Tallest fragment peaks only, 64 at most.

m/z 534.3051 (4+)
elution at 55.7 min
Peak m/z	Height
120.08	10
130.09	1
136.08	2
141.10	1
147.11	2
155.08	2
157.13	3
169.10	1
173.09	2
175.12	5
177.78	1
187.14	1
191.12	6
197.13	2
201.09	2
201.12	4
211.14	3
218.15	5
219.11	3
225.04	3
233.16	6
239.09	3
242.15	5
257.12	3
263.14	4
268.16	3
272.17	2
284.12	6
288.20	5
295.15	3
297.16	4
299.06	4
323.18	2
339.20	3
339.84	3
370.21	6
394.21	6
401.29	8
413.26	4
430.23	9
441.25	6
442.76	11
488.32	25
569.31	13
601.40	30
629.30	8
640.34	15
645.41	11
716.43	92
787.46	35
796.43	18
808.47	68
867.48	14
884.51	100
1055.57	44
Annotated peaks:
ion	m/z
int. PA-CO	141.10
int. PA	169.10
y(1)	175.12
int. LS	201.12
int. AGL	242.15
b(4)	257.12
int. PAD	284.12
y(2)	288.20
b(5)	370.21
y(3)	401.29
b(6)	441.25
y(8)++	442.76
y(4)	488.32
b(8)	569.31
y(5)	601.40
b(9)	640.34
y(6)	716.43
y(7)	787.46
b(11)	796.43
b(12)	867.48
y(8)	884.51
y(10)	1055.57
Sequence: AGAGLAAGAVGALVGNPADLSLIR
Conf.: almost certain
Lower-ranked matches: none found
Molecular formula: C93H160N28O29; Precursor error: +0.3 ppm; Cleavages seen: 16 of 23; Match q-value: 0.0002; Protein match: Uncharacterized protein (PPAR00522_LOCUS8147, A0A6U0UXS4); Protein positions: 109-132

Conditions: This sample is of Polytomella sp. SAG 198.80 origin. The sample: strain: SAG 198.80; material: cells; medium: HBP medium with butyrate (1 gC/L); time: exponential growth phase. Proteolysis: trypsin. The instrument was Q Exactive HF.